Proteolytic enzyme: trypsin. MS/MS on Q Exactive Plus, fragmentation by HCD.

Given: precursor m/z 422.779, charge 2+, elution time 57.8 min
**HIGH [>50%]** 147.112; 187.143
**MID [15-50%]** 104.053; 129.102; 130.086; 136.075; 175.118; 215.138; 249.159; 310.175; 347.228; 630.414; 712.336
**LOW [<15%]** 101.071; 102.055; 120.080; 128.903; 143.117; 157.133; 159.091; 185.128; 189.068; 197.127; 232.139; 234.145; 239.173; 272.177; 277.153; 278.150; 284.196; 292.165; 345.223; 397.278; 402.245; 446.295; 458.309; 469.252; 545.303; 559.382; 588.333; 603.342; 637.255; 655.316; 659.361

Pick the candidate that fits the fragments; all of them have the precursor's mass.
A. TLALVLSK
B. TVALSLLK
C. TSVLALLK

Choose A, TLALVLSK.

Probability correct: 99%
Assignments: 129.102 is y1-H2O; 130.086 is y1-NH3; 147.112 is y1; 157.133 is int LA-CO; 185.128 is int LA; 187.143 is a2; 197.127 is b2-H2O; 215.138 is b2; 234.145 is y2; 284.196 is int ALV; 347.228 is y3; 397.278 is int LALV; 446.295 is y4; 559.382 is y5; 630.414 is y6